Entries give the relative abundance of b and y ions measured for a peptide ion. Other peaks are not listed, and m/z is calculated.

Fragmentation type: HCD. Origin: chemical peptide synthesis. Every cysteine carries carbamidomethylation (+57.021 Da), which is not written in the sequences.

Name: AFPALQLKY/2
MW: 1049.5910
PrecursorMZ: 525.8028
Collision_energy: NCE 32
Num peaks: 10
182.081 100 y1
219.113 120 b2
310.176 90 y2
416.750 999 y7++
423.260 50 y3
490.284 20 y8++
551.319 60 y4
664.403 170 y5
735.440 160 y6
832.493 490 y7

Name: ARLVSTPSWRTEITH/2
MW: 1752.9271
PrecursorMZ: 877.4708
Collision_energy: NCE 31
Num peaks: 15
156.077 999 y1
228.146 548 b2
257.124 634 y2
341.230 150 b3
440.298 279 b4
577.825 301 b10++
600.299 215 y5
628.378 408 b6
692.870 956 b12++
749.412 473 b13++
799.936 774 b14++
1126.564 709 y9
1227.612 150 y10
1314.644 537 y11
1526.796 290 y13

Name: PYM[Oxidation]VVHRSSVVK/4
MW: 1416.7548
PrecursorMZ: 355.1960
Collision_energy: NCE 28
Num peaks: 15
147.113 470 y1
246.181 180 y2
261.123 110 b2
271.496 110 y7+++
338.211 70 y6++
358.511 70 b9+++
406.741 999 y7++
408.159 460 b3
440.908 330 y11+++
456.275 430 y8++
505.809 410 y9++
507.227 200 b4
537.263 170 b9++
579.327 180 y10++
586.798 80 b10++

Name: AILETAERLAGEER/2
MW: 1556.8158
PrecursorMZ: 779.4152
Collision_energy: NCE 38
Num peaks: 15
175.119 60 y1
185.128 250 b2
298.213 80 b3
304.162 100 y2
415.728 30 y7++
427.255 30 b4
490.226 20 y4
515.767 20 y9++
528.303 20 b5
561.263 90 y5
566.291 110 y10++
674.347 30 y6
687.355 30 y12++
743.897 999 y13++
997.568 30 b9

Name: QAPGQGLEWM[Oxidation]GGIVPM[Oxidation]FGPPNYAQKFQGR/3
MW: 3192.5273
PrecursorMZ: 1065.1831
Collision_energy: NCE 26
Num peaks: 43
175.119 31 y1
200.103 104 b2
232.140 42 y2
297.156 21 b3
354.177 31 b4
360.199 42 y3
482.236 31 b5
499.264 10 y8++
507.267 94 y4
604.812 31 y10++
635.362 52 y5
652.341 42 b7
653.339 385 y11++
681.849 166 y12++
755.383 104 y13++
763.421 52 y6
781.384 31 b8
828.901 21 y14++
834.458 62 y7
877.428 999 y15++
926.962 135 y16++
967.463 21 b9
983.504 10 y17++
997.521 31 y8
1012.015 42 y18++
1040.525 135 y19++
1111.564 10 y9
1114.043 52 y20++
1207.083 104 y21++
1208.617 114 y10
1228.542 31 b12
1271.604 73 y22++
1305.670 156 y11
1328.146 21 y23++
1341.626 31 b13
1356.657 83 y24++
1362.691 104 y12
1417.675 21 b26++
1440.694 62 b14
1497.723 83 y27++
1509.760 52 y13
1656.795 10 y14
1753.848 114 y15

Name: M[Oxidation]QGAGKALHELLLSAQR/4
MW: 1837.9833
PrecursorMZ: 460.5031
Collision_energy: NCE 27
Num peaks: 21
175.119 30 y1
231.127 40 y4++
276.101 50 b2
287.669 30 y5++
303.178 80 y2
333.123 10 b3
347.171 50 b10+++
374.215 160 y3
384.866 70 b11+++
404.160 20 b4
422.561 20 b12+++
455.732 40 b9++
460.277 60 y12+++
461.247 999 y4
520.253 180 b10++
521.970 10 y15+++
574.331 220 y5
576.795 330 b11++
633.337 210 b12++
687.415 60 y6
689.879 20 b13++

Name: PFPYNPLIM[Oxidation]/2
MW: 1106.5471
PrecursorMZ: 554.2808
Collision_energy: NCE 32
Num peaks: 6
166.053 999 y1
245.128 120 b2
279.137 480 y2
489.274 260 y4
619.287 669 b5
829.424 180 b7

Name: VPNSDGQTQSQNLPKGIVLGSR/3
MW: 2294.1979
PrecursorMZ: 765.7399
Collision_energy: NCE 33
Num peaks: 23
175.119 140 y1
197.128 100 b2
319.172 60 y3
432.257 80 y4
463.793 110 y9++
531.325 100 y5
644.409 40 y6
684.902 140 y13++
698.310 50 b7
701.430 300 y7
748.931 90 y14++
799.455 200 y15++
826.405 50 b16++
829.525 80 y8
863.484 80 y16++
891.995 260 y17++
926.578 999 y9
949.508 150 y18++
993.024 200 y19++
1039.662 80 y10
1050.046 170 y20++
1153.705 100 y11
1368.796 90 y13

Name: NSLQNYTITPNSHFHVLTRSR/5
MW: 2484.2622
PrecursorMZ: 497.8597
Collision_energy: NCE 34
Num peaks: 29
175.119 60 y1
202.082 110 b2
262.151 20 y2
315.166 120 b3
339.198 10 y8+++
366.230 30 y6++
384.884 40 y9+++
413.895 40 y10+++
434.759 100 y7++
443.225 80 b4
451.909 90 y11+++
484.260 719 y12+++
508.293 190 y8++
517.943 290 y13+++
519.300 20 y4
557.268 150 b5
576.823 170 y9++
620.339 320 y10++
632.384 40 y5
677.360 400 y11++
720.331 50 b6
725.887 999 y12++
731.452 30 y6
776.411 340 y13++
821.379 10 b7
832.953 60 y14++
868.511 20 y7
883.476 20 y15++
1015.580 10 y8

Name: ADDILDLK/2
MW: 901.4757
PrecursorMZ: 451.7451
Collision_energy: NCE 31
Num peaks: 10
147.113 320 y1
187.071 669 b2
260.197 999 y2
302.098 589 b3
375.224 480 y3
415.182 50 b4
488.308 809 y4
601.392 400 y5
716.419 919 y6
831.446 500 y7

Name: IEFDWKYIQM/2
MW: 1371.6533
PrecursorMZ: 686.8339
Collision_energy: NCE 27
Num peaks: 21
150.058 180 y1
243.134 999 b2
278.117 230 y2
390.202 50 b3
391.201 30 y3
491.737 30 b7++
505.229 90 b4
548.279 10 b8++
554.264 30 y4
565.771 30 y8++
612.308 50 b9++
682.359 140 y5
691.309 70 b5
819.404 50 b6
868.439 230 y6
982.467 360 b7
983.466 330 y7
1095.551 300 b8
1130.534 689 y8
1223.609 80 b9
1259.577 110 y9

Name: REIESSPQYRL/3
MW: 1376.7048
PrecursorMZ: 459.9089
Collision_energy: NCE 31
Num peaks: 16
132.102 10 y1
264.642 20 b4++
286.151 120 b2
288.203 40 y2
338.692 689 y5++
382.208 30 y6++
399.235 360 b3
451.266 400 y3
528.278 480 b4
579.325 599 y4
615.310 360 b5
623.812 10 b10++
676.378 999 y5
702.342 380 b6
763.410 70 y6
850.442 60 y7

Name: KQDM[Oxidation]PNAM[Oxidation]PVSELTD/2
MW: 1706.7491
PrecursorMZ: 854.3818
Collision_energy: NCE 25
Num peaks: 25
235.092 430 y2
257.161 10 b2
348.177 230 y3
372.188 60 b3
474.699 110 b8++
477.219 80 y4
519.223 310 b4
523.226 60 b9++
564.251 250 y5
572.760 509 b10++
616.276 170 b5
680.797 569 b12++
730.319 80 b6
737.339 659 b13++
760.372 719 y7
787.863 619 b14++
801.356 190 b7
907.408 80 y8
948.391 999 b8
978.445 10 y9
1144.513 470 b10
1189.541 110 y11
1231.545 90 b11
1360.587 140 b12
1473.671 40 b13

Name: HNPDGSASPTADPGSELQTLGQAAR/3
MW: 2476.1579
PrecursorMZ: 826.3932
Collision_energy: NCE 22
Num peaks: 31
175.119 158 y1
246.156 105 y2
317.193 158 y3
445.252 105 y4
502.273 631 y5
575.742 105 b12++
615.357 158 y6
664.352 999 y13++
679.279 105 b7
696.295 105 b15++
716.405 368 y7
721.865 158 y14++
760.816 158 b16++
766.311 368 b8
817.358 368 b17++
844.464 315 y8
856.434 210 y17++
881.387 210 b18++
931.911 263 b19++
957.548 158 y9
988.453 210 b20++
1016.964 105 b21++
1035.449 210 b11
1080.993 105 b22++
1086.590 105 y10
1116.512 158 b23++
1150.476 789 b12
1152.030 105 b24++
1230.644 105 y12
1327.696 263 y13
1442.723 53 y14